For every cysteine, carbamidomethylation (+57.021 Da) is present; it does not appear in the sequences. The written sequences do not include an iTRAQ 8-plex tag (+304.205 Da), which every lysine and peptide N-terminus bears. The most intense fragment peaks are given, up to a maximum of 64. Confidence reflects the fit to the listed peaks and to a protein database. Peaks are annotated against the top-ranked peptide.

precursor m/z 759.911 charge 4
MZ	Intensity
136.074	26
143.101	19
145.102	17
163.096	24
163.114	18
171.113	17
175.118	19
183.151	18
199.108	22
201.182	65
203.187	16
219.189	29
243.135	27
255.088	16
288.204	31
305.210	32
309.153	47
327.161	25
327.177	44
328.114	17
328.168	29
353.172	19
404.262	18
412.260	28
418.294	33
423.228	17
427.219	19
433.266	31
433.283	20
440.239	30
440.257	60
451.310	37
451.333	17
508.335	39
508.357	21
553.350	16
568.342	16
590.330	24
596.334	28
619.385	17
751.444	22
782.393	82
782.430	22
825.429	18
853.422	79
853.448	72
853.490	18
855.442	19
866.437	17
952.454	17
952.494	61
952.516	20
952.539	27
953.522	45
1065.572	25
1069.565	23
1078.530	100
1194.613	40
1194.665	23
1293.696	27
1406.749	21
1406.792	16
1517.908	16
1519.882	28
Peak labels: 451.310 [y1 +K], 508.335 [y2 +G], 866.437 [y5 +DNE], 1078.530 [y7 +PD], 433.266 [b1 +Q], 596.334 [b2 +Y], 782.393 [b4 +AD], 853.448 [b5 +A], 952.494 [b6 +V], 1065.572 [b7 +I], 1194.613 [b8 +E], 1293.696 [b9 +V], 1406.792 [b10 +L], 568.342 [a2], 825.429 [a5], 309.153 [PTQ-H2O internal], 327.161 [PTQ internal], 136.074 [immonium Y], 305.210 [intact tag]
Leading candidate: QYADAVIEVLPTQLIPDDNEGK
Probability: 0.99
Mods: only the fixed ones
Molecular formula: C121[13C]14H218N32[15N]2O44
Explained intensity: 39%
Bonds covered: 13 of 21
Observed mass: 3035.615 Da
Order taken from the database: A3-D4, P11-I15, P16-D17, D18-E20

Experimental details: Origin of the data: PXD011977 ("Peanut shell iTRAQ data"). The origin of the sample is Arachis hypogaea. Enzyme: trypsin. Recorded on TripleTOF 5600.